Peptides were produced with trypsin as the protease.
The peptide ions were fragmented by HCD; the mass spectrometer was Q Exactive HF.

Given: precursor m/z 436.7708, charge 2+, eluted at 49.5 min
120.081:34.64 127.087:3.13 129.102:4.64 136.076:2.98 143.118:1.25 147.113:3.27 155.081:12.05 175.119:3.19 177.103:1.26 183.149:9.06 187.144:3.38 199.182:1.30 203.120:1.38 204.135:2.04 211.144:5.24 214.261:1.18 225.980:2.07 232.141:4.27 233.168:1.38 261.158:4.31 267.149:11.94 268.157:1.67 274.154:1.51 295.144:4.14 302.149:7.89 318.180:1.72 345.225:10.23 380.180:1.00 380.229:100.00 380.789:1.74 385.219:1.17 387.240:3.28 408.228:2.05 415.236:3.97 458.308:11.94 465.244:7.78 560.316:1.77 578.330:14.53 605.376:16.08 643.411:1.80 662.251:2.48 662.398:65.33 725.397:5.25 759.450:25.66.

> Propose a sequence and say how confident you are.
- LPGFLIGR | 0.99

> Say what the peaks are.
y1 (175.119) | y2 (232.141) | y3 (345.225) | y4 (458.308) | y5 (605.376) | y6 (662.398) | y7 (759.450) | y7^2 (380.229) | b2 (211.144) | b4 (415.236) | a2 (183.149) | a4 (387.240) | internal PG-CO (127.087) | internal PG (155.081) | internal FL (261.158) | internal PGF (302.149) | internal GFL (318.180) | immonium F (120.081)

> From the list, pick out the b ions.
b2 and b4.

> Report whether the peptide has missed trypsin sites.
Missed cleavages: none.

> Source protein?
LETM1 domain containing 1 (letmd1, A0A8D3BH52), residues 276 to 283 (not unique: other genes encoding it, 2).

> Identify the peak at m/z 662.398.
At m/z 662.398 the ion is y6, which denotes the last 6 residues (GFLIGR), charge 1+.